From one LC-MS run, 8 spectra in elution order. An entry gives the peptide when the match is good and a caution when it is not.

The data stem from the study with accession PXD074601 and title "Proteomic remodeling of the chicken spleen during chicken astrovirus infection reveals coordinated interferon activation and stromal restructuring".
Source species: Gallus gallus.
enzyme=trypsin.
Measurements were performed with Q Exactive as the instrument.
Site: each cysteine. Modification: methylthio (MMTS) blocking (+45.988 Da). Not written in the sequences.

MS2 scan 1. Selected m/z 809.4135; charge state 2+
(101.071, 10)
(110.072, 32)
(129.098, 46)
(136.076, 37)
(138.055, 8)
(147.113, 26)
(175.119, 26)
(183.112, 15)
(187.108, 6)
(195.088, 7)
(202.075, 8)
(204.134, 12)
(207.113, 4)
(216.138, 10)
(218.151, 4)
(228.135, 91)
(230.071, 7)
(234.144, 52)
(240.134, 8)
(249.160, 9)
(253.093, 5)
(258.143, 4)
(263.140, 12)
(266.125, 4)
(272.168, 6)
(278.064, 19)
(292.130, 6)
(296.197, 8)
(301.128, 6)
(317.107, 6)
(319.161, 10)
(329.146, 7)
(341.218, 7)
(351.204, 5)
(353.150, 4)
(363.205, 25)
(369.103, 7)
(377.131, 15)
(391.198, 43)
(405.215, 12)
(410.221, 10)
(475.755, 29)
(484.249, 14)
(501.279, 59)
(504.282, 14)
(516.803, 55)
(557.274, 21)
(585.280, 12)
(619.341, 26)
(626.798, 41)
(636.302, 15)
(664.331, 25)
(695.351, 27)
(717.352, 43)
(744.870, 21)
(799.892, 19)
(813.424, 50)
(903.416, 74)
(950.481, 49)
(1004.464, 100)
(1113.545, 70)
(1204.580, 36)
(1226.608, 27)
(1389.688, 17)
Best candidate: GAVYIYHGHGNTISK selected as M+1
Conf.: 99%
Modified residues: none; Theoretical neutral mass: 1615.8107 Da; Bond coverage: 9 of 14
Identified fragments: 228.135: b3, 1113.545: y10, 234.144: y2, 813.424: y8, 950.481: y9, 391.198: b4, 626.798: b12-H2O(2+), 136.076: Y immonium, 110.072: H immonium, 695.351: y12(2+), 619.341: y6, 147.113: y1, 363.205: a4, 557.274: y10(2+), 1389.688: y12, 504.282: b5, 585.280: b11(2+), 263.140: int. VY, 101.071: a2, 216.138: y2-H2O, 195.088: int. HG, 301.128: int. YH

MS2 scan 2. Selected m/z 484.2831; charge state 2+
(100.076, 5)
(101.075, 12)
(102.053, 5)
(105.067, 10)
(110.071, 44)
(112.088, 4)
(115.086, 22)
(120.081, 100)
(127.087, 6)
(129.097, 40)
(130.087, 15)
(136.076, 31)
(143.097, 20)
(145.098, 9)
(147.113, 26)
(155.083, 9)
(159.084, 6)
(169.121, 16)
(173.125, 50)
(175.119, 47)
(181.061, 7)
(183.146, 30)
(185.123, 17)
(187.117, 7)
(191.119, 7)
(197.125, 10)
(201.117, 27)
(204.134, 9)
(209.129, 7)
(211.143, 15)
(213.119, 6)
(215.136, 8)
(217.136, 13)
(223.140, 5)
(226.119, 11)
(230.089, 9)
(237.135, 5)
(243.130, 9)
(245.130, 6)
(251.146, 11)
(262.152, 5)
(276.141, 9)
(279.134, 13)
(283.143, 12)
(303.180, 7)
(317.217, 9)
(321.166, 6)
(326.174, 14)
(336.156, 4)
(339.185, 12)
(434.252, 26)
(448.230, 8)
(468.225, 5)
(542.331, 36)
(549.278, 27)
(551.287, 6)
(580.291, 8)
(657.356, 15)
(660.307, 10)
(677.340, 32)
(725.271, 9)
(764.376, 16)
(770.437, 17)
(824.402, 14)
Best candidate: VPLDPQIGK selected as M+1
Conf.: 90%
Modified residues: none; Theoretical neutral mass: 965.5546 Da; Bond coverage: 8 of 8
Identified fragments: 542.331: y5, 147.113: y1, 434.252: y8(2+), 770.437: y7, 657.356: y6, 130.087: y1-NH3, 197.125: b2, 317.217: y3, 204.134: y2, 223.140: y4(2+)

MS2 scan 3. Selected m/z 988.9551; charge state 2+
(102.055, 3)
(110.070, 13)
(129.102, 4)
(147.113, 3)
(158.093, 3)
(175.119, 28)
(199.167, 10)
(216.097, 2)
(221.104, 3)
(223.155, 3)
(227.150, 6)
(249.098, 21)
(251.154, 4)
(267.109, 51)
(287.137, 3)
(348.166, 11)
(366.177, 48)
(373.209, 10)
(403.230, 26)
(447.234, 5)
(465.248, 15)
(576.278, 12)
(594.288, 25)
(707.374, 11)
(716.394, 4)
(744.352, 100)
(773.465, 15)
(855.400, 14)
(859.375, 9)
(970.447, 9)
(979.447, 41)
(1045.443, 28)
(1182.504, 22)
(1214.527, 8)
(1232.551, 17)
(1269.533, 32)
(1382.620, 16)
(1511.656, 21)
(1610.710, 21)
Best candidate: EHVVELSHGEDPEDLDR selected as M+1
Conf.: 99%
Modified residues: none; Theoretical neutral mass: 1974.8919 Da; Bond coverage: 11 of 16
Identified fragments: 744.352: y6, 267.109: b2, 366.177: b3, 979.447: parent-H2O(2+), 1269.533: y11, 175.119: y1, 1045.443: y9, 403.230: y3, 594.288: b5, 1182.504: y10, 1511.656: y13, 249.098: b2-H2O, 1232.551: b11, 1382.620: y12, 465.248: b4, 855.400: y15(2+), 110.070: H immonium, 576.278: b5-H2O, 707.374: b6, 348.166: b3-H2O, 859.375: y7, 447.234: b4-H2O, 102.055: a1, 158.093: y1-NH3

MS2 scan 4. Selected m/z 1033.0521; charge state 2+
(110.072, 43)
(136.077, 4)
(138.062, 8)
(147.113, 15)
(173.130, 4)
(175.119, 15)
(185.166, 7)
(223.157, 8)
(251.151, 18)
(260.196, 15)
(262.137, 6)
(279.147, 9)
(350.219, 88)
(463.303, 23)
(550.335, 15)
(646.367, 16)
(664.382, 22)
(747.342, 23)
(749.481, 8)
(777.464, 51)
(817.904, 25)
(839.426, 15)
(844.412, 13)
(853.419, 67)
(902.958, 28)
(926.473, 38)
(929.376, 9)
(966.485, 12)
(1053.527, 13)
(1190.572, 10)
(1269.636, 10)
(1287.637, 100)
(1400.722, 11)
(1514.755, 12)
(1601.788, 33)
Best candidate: VIHLSNLPHSGYSDNAVLK selected as M+1
Conf.: 99%
Modified residues: none; Theoretical neutral mass: 2063.0800 Da; Bond coverage: 13 of 18
Identified fragments: 1287.637: y12, 350.219: b3, 853.419: b16(2+), 777.464: b7, 110.072: H immonium, 926.473: y17(2+), 1601.788: y15, 902.958: b17(2+), 817.904: b15(2+), 463.303: b4, 664.382: b6, 251.151: int. IH, 646.367: b6-H2O, 147.113: y1, 550.335: b5, 260.196: y2, 844.412: b16-H2O(2+), 1053.527: y10, 966.485: y9, 1514.755: y14, 1400.722: y13, 1190.572: y11, 1269.636: y12-H2O, 223.157: int. IH-CO, 185.166: a2, 136.077: Y immonium

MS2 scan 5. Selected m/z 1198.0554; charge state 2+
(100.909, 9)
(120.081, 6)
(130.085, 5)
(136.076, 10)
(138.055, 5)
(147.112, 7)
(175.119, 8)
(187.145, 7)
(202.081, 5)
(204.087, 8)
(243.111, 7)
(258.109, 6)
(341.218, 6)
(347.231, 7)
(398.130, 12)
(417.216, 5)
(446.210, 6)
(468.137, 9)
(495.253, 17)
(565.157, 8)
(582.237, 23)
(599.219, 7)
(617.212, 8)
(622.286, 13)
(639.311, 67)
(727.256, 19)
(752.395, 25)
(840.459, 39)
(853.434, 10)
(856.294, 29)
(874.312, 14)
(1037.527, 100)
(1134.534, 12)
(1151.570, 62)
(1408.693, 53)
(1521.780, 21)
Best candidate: EN[Deamidated]GNSNQEISAVNPSTIGSSNFK
Conf.: 70%
Competing matches: ENGN[Deamidated]SNQEISAVNPSTIGSSNFK - 15%
Identified fragments, taking the likeliest candidate: 1037.527: y10, 639.311: y6, 1151.570: y11, 1408.693: y14, 856.294: b8-H2O, 752.395: y7, 1521.780: y15, 727.256: b7-H2O, 495.253: y4, 874.312: b8, 622.286: y6-NH3, 398.130: b4-H2O, 1134.534: y11-NH3, 853.434: y8, 617.212: b6, 147.112: y1, 120.081: F immonium, 258.109: int. QE, 130.085: y1-NH3, 202.081: int. NS

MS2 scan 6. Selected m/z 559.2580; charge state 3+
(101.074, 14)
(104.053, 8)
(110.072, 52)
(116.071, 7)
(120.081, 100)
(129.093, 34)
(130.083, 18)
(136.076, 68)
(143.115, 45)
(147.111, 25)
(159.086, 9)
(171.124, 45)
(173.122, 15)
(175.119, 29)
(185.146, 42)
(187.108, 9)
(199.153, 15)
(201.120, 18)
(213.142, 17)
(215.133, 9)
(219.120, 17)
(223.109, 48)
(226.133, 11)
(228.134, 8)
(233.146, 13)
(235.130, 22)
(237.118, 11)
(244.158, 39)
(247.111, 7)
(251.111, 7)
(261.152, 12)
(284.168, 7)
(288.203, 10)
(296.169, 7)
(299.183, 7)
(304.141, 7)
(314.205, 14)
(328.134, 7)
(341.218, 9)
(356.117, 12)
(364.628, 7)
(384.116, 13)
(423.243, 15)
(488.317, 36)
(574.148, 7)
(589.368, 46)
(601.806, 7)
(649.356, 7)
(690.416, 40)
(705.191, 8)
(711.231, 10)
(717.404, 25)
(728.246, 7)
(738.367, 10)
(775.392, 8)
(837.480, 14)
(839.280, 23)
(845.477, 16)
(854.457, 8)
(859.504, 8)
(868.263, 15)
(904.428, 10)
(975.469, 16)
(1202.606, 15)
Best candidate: PCHPDDQFTTSILR
Conf.: 99%
Modified residues: only the fixed ones; Theoretical neutral mass: 1674.7494 Da; Bond coverage: 8 of 13
Identified fragments: 120.081: F immonium, 110.072: H immonium, 589.368: y5, 690.416: y6, 488.317: y4, 175.119: y1, 839.280: b7, 314.205: int. SIL, 837.480: y7, 384.116: b3, 356.117: b6(2+), 288.203: y2, 711.231: b6

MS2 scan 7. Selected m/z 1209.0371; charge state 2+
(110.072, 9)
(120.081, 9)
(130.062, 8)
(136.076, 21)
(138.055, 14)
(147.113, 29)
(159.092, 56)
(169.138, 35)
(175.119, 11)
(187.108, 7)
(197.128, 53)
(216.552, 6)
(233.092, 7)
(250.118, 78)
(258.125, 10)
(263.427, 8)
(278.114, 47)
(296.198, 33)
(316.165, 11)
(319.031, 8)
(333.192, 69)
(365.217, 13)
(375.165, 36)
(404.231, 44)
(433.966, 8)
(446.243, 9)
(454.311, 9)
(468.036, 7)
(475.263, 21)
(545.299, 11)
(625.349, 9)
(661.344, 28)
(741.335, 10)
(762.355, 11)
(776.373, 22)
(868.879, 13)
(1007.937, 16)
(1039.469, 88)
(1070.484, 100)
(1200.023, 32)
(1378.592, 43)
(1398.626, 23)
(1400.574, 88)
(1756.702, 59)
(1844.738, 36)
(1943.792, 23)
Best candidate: NYPVVSIEDPFDQDDWAAWK with a sodium ion in place of a proton (+21.982 Da); the site is not settled
Conf.: 90%
Identified fragments: 1070.484: y18(2+), 1039.469: b9, 250.118: a2, 333.192: y2, 1756.702: b15, 159.092: W immonium, 197.128: int. PV, 278.114: b2, 404.231: y3, 1378.592: y11, 1844.738: y15, 375.165: b3, 296.198: int. PVV, 1200.023: parent-H2O(2+), 147.113: y1, 661.344: y5, 1398.626: b12, 776.373: y6, 475.263: y4, 136.076: Y immonium, 316.165: y2-NH3, 258.125: int. WA, 120.081: F immonium, 187.108: int. VS

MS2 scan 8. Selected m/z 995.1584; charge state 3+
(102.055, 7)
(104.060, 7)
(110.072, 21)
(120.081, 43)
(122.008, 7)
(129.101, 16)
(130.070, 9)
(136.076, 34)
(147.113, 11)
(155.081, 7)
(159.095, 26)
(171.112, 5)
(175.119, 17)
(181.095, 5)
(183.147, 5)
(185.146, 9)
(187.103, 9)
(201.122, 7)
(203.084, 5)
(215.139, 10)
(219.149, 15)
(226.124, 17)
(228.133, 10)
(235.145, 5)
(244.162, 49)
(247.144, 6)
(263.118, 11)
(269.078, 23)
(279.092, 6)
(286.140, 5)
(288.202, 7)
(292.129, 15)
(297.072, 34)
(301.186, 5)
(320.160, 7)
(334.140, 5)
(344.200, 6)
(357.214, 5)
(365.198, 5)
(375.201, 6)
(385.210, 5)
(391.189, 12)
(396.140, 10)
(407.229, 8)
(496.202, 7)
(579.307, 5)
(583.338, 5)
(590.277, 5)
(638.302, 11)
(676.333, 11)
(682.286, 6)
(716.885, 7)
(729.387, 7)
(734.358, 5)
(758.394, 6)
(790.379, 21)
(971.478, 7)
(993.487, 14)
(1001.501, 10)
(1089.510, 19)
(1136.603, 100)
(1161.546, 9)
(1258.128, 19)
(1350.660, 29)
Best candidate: CFVAGWPQVEAFQARPDDLLIATYPK selected as M+2
Conf.: 90%
Modified residues: only the fixed ones; Theoretical neutral mass: 2980.4616 Da; Bond coverage: 7 of 25
Identified fragments: 1136.603: y20(2+), 244.162: y2, 120.081: F immonium, 297.072: b2, 136.076: Y immonium, 159.095: W immonium, 269.078: a2, 129.101: y1-H2O, 219.149: int. FV-CO, 147.113: y1, 228.133: int. QV, 396.140: b3, 407.229: y3, 102.055: E immonium, 122.008: a1, 247.144: int. FV, 375.201: int. FVAG, 579.307: y5, 171.112: int. VA